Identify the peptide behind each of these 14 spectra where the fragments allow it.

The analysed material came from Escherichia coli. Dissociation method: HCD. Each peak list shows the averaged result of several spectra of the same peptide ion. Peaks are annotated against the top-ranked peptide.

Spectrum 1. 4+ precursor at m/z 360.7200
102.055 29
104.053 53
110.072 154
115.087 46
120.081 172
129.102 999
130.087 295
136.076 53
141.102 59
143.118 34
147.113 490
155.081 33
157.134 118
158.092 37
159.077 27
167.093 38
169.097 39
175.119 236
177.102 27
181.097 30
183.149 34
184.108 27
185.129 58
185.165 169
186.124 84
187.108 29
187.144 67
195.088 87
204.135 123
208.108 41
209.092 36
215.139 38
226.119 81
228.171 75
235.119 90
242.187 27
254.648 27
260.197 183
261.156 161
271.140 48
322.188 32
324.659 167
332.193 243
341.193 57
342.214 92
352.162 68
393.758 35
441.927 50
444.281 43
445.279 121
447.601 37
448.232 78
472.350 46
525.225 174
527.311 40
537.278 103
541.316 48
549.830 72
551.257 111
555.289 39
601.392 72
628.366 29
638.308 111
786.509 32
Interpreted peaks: 147.113: y1 +K | 260.197: y2 +I | 472.350: y4 +IV | 601.392: y5 +E | 786.509: y7 +GK | 393.758: y7++ | 444.281: y8++ +T | 549.830: y10++ +PN | 447.601: y12+++ +KN | 228.171: b2 +VK | 342.214: b3 +N | 129.102: y1-H2O | 130.087: y1-NH3 | 242.187: y2-H2O | 102.055: imm. E
Candidate: VKNPNTGKEIVIK [99%]
Modifications: none; Residues the ladder does not order: P4-N5, G7-K8, I10-V11

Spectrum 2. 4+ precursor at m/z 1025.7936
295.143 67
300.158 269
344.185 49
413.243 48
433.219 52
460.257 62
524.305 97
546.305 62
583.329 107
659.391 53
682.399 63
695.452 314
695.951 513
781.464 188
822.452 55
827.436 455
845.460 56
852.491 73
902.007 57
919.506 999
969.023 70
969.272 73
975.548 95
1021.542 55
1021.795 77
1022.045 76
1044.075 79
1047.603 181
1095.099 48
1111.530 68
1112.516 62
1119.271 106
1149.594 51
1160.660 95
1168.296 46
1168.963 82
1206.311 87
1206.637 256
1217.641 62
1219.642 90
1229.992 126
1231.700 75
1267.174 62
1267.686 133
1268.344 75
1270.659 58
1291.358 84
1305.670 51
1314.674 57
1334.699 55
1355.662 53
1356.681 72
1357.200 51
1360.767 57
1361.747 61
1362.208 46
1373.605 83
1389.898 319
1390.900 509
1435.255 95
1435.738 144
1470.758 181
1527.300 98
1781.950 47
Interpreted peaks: 433.219: y4 | 546.305: y5 +I | 659.391: y6 +I | 822.452: y7 +Y | 919.506: y8 +P | 460.257: y8++ | 1047.603: y9 +K | 524.305: y9++ | 1360.767: y12 +EAI | 845.460: y15++ +ESL | 902.007: y16++ +I | 975.548: y17++ +F | 1044.075: y18++ +H | 1217.641: y21++ +DMT | 1267.174: y22++ +V | 1119.271: y29+++ | 1168.296: y30+++ +F | 1206.311: y31+++ +N | 1229.992: y32+++ +A | 1267.686: y33+++ +L | 1291.358: y34+++ +A | 300.158: b3 +VEA | 413.243: b4 +L | 1781.950: b16 | 1149.594: b20++ | 1270.659: b22++ +IE | 1470.758: b26++ | 1527.300: b27++ +I | 1305.670: b23-NH3++ | 1362.208: b24-NH3++ | 1021.542: precursor-NH3++++ | 1021.795: precursor-NH3++++ iso1 | 1022.045: precursor-NH3++++ iso2 | 1206.637: y31+++ iso1
Candidate: VEALANFPIERDLVVDMTHFIESLEAIKPYIIGNSR [99%]
Modifications: none; Residues the ladder does not order: V1-E2, P8-V14, M17-T18, S23-L24, E25-A26, G33-R36

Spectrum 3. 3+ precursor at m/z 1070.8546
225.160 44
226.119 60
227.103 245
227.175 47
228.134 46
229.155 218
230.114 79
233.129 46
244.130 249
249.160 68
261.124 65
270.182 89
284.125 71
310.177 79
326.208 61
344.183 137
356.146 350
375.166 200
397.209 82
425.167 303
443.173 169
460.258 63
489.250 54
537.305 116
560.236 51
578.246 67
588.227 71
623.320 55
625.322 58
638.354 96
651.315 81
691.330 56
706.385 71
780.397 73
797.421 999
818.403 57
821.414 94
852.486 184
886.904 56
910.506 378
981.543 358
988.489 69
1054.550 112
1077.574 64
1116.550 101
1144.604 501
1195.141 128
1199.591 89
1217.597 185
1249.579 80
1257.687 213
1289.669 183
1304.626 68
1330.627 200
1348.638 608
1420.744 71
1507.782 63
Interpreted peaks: 310.177: y2 +YK | 537.305: y4 +NL | 797.421: y6 +PY | 910.506: y7 +L | 981.543: y8 +A | 1144.604: y9 +Y | 1257.687: y10 +L | 1420.744: y11 +Y | 1507.782: y12 +S | 270.182: b3 +VAV | 988.489: b9 | 1116.550: b10 +Q | 1217.597: b11 +T | 1348.638: b12 +M | 780.397: y6-NH3 | 1199.591: b11-H2O | 1330.627: b12-H2O | 886.904: b16-H2O++ | 227.103: int PE | 228.134: int NL | 230.114: int QT | 233.129: int PY-CO | 261.124: int PY | 356.146: int PEE | 375.166: int PYN | 443.173: int PEES | 651.315: int PYNLY
Candidate: VAVFDTAFHQTMPEESYLYALPYNLYK [99%]
Modifications: none; Residues the ladder does not order: V1-V3, F4-H9, P13-E15, P22-Y23, N24-L25, Y26-K27

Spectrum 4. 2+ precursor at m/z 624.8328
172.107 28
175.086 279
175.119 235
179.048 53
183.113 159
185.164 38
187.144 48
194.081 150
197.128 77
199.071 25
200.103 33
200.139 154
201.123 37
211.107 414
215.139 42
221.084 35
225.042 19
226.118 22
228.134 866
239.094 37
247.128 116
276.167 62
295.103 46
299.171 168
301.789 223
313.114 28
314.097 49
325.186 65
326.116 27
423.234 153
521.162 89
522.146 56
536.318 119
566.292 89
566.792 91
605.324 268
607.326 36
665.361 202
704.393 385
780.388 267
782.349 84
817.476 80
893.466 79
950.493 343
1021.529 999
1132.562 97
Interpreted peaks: 175.119: y1 +R | 276.167: y2 +T | 423.234: y3 +F | 536.318: y4 +I | 665.361: y5 +E | 780.388: y6 +D | 893.466: y7 +L | 950.493: y8 +G | 1021.529: y9 +A | 228.134: b2 +VQ | 299.171: b3 +A | 1132.562: y10-NH3 | 211.107: b2-NH3 | 566.292: b6-H2O | 200.139: a2 | 172.107: int QA-CO | 200.103: int QA
Candidate: VQAGLDEIFTR [99%]
Modifications: none; Residues the ladder does not order: V1-Q2

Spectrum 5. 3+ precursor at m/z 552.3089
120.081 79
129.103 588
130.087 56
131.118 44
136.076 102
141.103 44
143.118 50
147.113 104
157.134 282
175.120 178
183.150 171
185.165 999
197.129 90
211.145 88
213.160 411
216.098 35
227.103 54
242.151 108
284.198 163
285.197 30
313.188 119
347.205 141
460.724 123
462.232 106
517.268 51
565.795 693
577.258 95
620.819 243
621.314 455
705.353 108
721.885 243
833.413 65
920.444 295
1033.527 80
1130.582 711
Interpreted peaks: 175.120: y1 +R | 347.205: y3 +AT | 462.232: y4 +D | 577.258: y5 +D | 705.353: y6 +K | 833.413: y7 +Q | 920.444: y8 +S | 460.724: y8++ | 1033.527: y9 +I | 517.268: y9++ | 1130.582: y10 +P | 565.795: y10++ | 721.885: y13++ +ALQ | 213.160: b2 +VI | 284.198: b3 +A | 620.819: y11-H2O++ | 621.314: y11-NH3++ | 185.165: a2 | 183.150: int PI-CO | 211.145: int PI | 216.098: int SQ | 242.151: int LQ | 313.188: int ALQ | 285.197: b3 iso1
Candidate: VIALQPISQKDDATR [99%]
Modifications: none; Residues the ladder does not order: V1-I2, L4-Q5, A13-T14

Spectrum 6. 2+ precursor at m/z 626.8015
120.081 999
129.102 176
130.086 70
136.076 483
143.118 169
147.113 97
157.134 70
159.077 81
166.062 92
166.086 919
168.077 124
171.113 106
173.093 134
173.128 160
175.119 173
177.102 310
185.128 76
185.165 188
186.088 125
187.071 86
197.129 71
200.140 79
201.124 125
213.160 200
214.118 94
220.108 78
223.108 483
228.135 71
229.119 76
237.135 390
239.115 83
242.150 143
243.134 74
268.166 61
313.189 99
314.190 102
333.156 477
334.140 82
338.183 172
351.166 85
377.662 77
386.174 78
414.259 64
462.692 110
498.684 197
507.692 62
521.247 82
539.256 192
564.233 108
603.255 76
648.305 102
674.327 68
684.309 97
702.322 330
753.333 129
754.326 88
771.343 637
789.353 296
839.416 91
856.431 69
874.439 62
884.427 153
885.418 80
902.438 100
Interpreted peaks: 166.086: y1 +F | 223.108: y2 +G | 351.166: y3 +Q | 237.135: b2 +VH | 338.183: b3 +T | 539.256: b5 +SN | 702.322: b6 +Y | 789.353: b7 +S | 902.438: b8 +I | 333.156: y3-H2O | 334.140: y3-NH3 | 521.247: b5-H2O | 684.309: b6-H2O | 771.343: b7-H2O | 386.174: b7-H2O++ | 884.427: b8-H2O | 885.418: b8-NH3 | 674.327: a6 | 874.439: a8 | 173.128: int SI-CO | 186.088: int QG | 201.124: int SI | 239.115: int HT | 242.150: int IQ | 120.081: imm. F | 136.076: imm. Y
Candidate: VHTSNYSIQGF [99%]
Modifications: none; Residues the ladder does not order: V1-H2, S4-N5

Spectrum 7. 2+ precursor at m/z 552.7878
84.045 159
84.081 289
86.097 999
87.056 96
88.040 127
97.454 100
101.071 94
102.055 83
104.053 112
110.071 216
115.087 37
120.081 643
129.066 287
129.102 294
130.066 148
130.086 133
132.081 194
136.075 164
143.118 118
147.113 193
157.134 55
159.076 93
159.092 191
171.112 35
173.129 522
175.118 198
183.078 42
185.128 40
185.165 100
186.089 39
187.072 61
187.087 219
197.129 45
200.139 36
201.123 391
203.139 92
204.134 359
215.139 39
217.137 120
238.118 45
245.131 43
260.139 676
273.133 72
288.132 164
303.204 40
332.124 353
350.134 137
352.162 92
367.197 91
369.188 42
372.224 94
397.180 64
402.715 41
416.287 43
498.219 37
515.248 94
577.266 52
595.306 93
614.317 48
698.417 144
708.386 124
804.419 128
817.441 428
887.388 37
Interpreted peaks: 147.113: y1 +K | 204.134: y2 +G | 303.204: y3 +V | 416.287: y4 +L | 817.441: y8 | 288.132: b2 +TW | 129.102: y1-H2O | 130.086: y1-NH3 | 260.139: a2 | 84.045: imm. Q-NH3 | 84.081: imm. K-NH3 | 86.097: imm. L/I | 101.071: imm. Q | 159.092: imm. W
Candidate: TWN(deam)SAQLVGK [99%]
Modifications: deamidation on N3; Residues the ladder does not order: T1-W2, N3-Q6

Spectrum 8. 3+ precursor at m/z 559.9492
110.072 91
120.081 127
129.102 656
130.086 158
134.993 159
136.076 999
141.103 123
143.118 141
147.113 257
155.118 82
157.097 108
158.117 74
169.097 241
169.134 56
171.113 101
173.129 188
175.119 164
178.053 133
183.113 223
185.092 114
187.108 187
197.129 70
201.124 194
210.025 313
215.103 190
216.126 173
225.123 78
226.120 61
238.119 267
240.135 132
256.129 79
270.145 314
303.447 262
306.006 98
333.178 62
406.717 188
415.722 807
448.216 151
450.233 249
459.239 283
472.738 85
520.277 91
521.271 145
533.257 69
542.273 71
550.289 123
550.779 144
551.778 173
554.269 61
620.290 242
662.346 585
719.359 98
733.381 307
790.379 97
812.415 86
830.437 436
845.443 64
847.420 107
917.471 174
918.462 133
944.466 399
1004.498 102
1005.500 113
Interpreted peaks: 147.113: y1 +K | 333.178: y3 +GE | 533.257: y5 +AE | 620.290: y6 +S | 719.359: y7 +V | 847.420: y9 +GA | 944.466: y10 +P | 472.738: y10++ | 554.269: y11++ +Y | 215.103: b2 +VD | 129.102: y1-H2O | 130.086: y1-NH3 | 521.271: b10-NH3++ | 187.108: a2 | 226.120: int PGA | 520.277: int VEKY | 136.076: imm. Y
Candidate: VDVEKYPGAVSAEGEK [99%]
Modifications: none; Residues the ladder does not order: V1-D2, V3-K5, G8-A9, A12-E13, G14-E15

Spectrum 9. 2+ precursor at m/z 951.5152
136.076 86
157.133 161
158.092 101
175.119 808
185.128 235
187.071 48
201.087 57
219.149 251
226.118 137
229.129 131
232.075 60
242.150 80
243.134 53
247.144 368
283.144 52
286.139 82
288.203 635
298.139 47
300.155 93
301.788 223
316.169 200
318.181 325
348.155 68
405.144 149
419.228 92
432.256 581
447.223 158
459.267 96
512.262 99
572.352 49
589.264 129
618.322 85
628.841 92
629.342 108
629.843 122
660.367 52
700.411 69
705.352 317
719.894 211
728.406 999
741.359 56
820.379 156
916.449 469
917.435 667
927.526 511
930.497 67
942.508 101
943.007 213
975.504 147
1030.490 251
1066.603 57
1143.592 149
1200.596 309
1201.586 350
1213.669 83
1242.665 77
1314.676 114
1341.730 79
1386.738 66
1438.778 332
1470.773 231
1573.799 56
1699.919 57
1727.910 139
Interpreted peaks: 175.119: y1 +R | 432.256: y4 +SVA | 660.367: y6 +VE | 927.526: y9 +PAV | 728.406: y13++ | 247.144: b2 +VF | 318.181: b3 +A | 447.223: b4 +E | 975.504: b8 | 1143.592: b10 +PA | 1242.665: b11 +V | 1341.730: b12 +V | 1470.773: b13 +E | 1727.910: b16 +SVA | 158.092: y1-NH3 | 1066.603: y10-NH3 | 1213.669: y11-NH3 | 1438.778: y13-NH3 | 719.894: y13-NH3++ | 219.149: a2 | 419.228: a4 | 1699.919: a16 | 942.508: precursor-H2O++ | 943.007: precursor-NH3++ | 201.087: int AE | 226.118: int PQ | 298.139: int AEP | 348.155: int FAE
Candidate: VFAEPQFRPAVVESVAR [99%]
Modifications: none; Residues the ladder does not order: V1-F2, P5-R8, P9-A10, S14-A16

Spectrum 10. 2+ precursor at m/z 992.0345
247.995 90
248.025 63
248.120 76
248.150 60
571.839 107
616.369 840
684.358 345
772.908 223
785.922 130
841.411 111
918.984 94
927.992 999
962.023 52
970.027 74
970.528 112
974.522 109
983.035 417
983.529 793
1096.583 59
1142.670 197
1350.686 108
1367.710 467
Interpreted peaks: 616.369: y6 | 1142.670: y10 | 571.839: y10++ | 785.922: y14++ | 841.411: b8 | 1096.583: b10 +VR | 1367.710: b12 +RD | 684.358: b12++ | 918.984: b17++ | 1350.686: b12-NH3 | 983.035: precursor-H2O++ | 983.529: precursor-NH3++
Candidate: VLAEQNADVRRDPASLTK [90%]
Modifications: none; Residues the ladder does not order: V1-E4, Q5-D8, V9-R10, R11-D12, P13-T17

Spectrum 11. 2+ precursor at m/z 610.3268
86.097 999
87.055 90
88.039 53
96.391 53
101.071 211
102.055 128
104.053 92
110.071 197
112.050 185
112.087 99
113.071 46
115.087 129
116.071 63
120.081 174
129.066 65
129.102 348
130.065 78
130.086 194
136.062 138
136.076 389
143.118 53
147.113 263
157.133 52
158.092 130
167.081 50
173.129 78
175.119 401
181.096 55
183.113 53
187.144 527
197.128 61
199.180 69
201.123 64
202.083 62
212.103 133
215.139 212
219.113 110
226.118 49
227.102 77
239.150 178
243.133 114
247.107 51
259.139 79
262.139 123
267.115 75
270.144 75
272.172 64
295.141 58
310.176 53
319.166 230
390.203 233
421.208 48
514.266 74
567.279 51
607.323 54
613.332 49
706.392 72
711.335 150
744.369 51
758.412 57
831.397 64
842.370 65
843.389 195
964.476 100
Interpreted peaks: 175.119: y1 +R | 607.323: y5 | 706.392: y6 +V | 964.476: y8 +EE | 514.266: b4 | 613.332: b5 +V | 744.369: b6 +M | 831.397: b7 +S | 158.092: y1-NH3 | 259.139: y2-NH3 | 239.150: b2-NH3 | 86.097: imm. L/I | 102.055: imm. E | 104.053: imm. M | 112.087: imm. R-NH3
Candidate: VREEVMSLTR [99%]
Modifications: none; Residues the ladder does not order: V1-R2, L8-T9

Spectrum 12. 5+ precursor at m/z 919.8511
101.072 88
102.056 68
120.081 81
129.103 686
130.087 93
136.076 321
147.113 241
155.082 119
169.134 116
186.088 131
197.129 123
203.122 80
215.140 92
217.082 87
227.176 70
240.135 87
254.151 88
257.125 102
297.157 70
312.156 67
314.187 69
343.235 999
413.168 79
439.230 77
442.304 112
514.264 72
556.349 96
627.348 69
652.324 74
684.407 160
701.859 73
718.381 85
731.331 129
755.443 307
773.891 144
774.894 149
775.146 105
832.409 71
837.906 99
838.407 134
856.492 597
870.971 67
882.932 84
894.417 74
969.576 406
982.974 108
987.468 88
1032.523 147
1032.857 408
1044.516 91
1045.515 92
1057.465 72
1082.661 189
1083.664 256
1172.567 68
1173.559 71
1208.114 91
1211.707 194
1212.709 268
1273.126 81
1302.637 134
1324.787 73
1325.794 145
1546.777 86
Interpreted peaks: 147.113: y1 +K | 1546.777: y15 | 773.891: y15++ | 1032.857: y30+++ | 731.331: b7 | 894.417: b8 +Y | 1057.465: b9 +Y | 129.103: y1-H2O | 130.087: y1-NH3 | 838.407: y16-H2O++ | 203.122: a2 | 102.056: imm. E | 120.081: imm. F | 136.076: imm. Y
Candidate: VMAENSVYYLSEIPGVN(deam)AIMFGHAHAVFPGKDFADIEGADIAK [60%]

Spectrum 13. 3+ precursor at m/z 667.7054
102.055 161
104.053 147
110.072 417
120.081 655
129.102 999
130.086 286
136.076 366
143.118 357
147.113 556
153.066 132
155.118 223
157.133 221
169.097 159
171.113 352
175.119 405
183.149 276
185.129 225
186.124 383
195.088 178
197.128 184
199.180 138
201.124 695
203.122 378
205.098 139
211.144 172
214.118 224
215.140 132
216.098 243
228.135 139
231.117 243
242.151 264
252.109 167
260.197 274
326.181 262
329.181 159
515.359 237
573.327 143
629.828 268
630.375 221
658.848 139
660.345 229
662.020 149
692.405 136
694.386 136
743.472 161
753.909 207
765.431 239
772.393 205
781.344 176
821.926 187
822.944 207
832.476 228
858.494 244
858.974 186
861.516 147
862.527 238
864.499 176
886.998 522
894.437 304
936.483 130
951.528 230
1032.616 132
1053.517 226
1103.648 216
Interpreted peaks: 147.113: y1 +K | 260.197: y2 +I | 515.359: y5 +GVV | 630.375: y6 +D | 743.472: y7 +I | 858.494: y8 +D | 765.431: y14++ | 822.944: y15++ +D | 886.998: y16++ +K | 951.528: y17++ +E | 629.828: b11++ | 772.393: b14++ +IDG | 821.926: b15++ +V | 129.102: y1-H2O | 130.086: y1-NH3 | 201.124: a2 | 662.020: precursor-NH3+++ | 102.055: imm. E | 120.081: imm. F
Candidate: VEKDRPTLGFDIDGVVIK [99%]
Modifications: none; Residues the ladder does not order: R5-F10

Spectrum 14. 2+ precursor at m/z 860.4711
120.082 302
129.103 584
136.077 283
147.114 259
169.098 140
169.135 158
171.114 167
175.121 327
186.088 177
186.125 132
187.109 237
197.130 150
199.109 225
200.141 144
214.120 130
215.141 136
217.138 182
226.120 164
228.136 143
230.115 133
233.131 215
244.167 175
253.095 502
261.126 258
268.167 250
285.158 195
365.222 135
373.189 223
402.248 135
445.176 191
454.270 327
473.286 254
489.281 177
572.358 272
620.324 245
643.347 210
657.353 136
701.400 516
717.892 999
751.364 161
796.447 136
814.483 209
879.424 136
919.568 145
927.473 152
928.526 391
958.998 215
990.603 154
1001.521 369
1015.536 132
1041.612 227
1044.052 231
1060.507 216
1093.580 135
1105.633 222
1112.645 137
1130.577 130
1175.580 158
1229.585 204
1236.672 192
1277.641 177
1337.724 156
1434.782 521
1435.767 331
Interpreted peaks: 147.114: y1 +K | 919.568: y8 | 990.603: y9 +A | 1105.633: y10 +D | 1236.672: y11 +M | 1337.724: y12 +T | 1434.782: y13 +P | 717.892: y13++ | 187.109: b2 +VS | 129.103: y1-H2O | 169.098: b2-H2O | 268.167: b3-H2O | 365.222: b4-H2O | 445.176: int PTMD | 120.082: imm. F | 1435.767: y13 iso1
Candidate: VSVPTMDAAEAFKLIK [99%]
Modifications: none; Residues the ladder does not order: V1-S2, A9-I15